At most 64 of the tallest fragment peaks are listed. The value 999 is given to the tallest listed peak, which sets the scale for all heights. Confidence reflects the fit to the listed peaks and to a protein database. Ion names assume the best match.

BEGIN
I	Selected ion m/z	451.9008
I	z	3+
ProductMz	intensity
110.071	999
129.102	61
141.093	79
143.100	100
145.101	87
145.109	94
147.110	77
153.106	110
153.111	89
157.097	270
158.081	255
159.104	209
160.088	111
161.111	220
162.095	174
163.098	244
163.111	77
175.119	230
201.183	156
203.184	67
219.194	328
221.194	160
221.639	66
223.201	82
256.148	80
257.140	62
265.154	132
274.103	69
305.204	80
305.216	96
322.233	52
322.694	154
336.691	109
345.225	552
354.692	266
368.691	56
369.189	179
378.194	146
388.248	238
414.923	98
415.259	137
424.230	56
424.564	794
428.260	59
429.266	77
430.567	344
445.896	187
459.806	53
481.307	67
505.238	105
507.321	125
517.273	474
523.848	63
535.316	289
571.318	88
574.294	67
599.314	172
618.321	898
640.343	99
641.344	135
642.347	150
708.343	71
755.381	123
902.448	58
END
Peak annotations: 175.119 = y1, 345.225 = y3, 517.273 = y5, 618.321 = y6, 755.381 = y7, 378.194 = y7²⁺, 902.448 = y8, 599.314 = b2, 368.691 = b3²⁺, 505.238 = b6²⁺, 369.189 = y7-H2O²⁺, 535.316 = b2-CH4SO, 571.318 = a2, 430.567 = prec-CH4SO³⁺, 445.896 = prec-H2O³⁺, 274.103 = int(TGD), 110.071 = imm H, 305.216 = intact tag
Sequence: [+304.2054]-M[+15.9949]FHTGDLGR, probability 0.99
PTMs: an iTRAQ 8-plex tag on the N-terminus and oxidation on M1
Precursor mass error: -0.6 ppm
Intensity explained: 44%
Measured neutral mass: 1352.681 Da

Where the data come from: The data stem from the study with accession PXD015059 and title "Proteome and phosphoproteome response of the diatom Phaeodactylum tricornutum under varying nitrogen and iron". Sample species: Phaeodactylum tricornutum. Sample conditions: material: cells; fraction: fraction 4. For these measurements the instrument was LTQ Orbitrap Velos.